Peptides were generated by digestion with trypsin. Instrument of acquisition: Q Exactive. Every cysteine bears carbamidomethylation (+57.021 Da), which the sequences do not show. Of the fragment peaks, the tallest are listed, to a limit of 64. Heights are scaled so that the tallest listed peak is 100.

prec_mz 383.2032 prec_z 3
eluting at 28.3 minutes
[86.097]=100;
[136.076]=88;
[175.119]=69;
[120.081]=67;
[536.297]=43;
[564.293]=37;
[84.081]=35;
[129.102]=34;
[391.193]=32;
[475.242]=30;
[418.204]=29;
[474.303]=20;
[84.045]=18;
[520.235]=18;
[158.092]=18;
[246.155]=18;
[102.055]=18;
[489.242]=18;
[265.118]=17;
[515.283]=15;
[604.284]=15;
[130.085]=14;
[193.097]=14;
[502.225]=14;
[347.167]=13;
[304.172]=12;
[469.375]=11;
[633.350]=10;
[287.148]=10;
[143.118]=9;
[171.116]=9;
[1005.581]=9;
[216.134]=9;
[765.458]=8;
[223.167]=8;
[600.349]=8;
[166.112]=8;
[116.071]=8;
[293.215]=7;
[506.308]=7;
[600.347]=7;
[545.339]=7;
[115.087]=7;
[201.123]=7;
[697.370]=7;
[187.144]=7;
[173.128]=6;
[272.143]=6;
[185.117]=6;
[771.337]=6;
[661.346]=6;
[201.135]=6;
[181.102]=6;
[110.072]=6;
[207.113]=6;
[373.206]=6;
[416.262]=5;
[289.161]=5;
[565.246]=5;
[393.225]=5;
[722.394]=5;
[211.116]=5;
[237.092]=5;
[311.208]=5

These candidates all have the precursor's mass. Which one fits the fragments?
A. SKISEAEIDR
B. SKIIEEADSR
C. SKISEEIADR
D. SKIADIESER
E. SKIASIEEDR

D
For the b and y ions, the match counts are 2 for A, 2 for B, 2 for C, 5 for D and 2 for E.

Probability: 0.99
Peak assignments: [(175.119, "y1"), (391.193, "y3"), (520.235, "y4"), (216.134, "b2"), (515.283, "b5"), (158.092, "y1-NH3"), (502.225, "y4-H2O"), (311.208, "b3-H2O"), (84.045, "immonium E-H2O"), (84.081, "immonium K-NH3"), (86.097, "immonium L/I"), (102.055, "immonium E")]